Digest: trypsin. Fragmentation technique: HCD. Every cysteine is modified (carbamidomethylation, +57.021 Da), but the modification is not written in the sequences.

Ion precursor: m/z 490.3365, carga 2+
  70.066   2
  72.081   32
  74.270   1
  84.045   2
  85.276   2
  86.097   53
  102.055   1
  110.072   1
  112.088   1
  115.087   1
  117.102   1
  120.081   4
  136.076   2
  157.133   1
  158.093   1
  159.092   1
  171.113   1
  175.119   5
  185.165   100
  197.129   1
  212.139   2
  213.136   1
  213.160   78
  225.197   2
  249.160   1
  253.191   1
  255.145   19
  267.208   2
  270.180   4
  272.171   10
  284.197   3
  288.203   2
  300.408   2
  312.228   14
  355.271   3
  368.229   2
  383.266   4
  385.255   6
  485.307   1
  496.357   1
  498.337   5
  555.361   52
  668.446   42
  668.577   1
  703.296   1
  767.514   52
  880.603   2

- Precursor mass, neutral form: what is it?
  Neutral mass: 978.658 Da; formula: (m/z − 1.00728) × 2.

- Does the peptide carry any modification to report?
  No.

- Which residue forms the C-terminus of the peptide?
  L/I, that is, leucine or isoleucine.

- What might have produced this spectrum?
  LVVLGIRPI
Assignment confidence: 0.98

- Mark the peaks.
  m/z 70.066: Imm-P
m/z 72.081: Imm-V
m/z 86.097: Imm-L/I
m/z 112.088: Imm-R-NH3
m/z 171.113: LG internal
m/z 185.165: a2
m/z 213.160: b2
m/z 270.180: VLG internal
m/z 284.197: LGI internal
m/z 312.228: b3
m/z 368.229: y3-NH3
m/z 383.266: VLGI internal
m/z 385.255: y3
m/z 498.337: y4
m/z 555.361: y5
m/z 668.446: y6
m/z 767.514: y7

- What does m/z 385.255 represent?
  The ion y3 gives the peak at m/z 385.255; it corresponds to the last 3 residues (RPI), charge 1+.

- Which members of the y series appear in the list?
  y3, y4, y5, y6 and y7.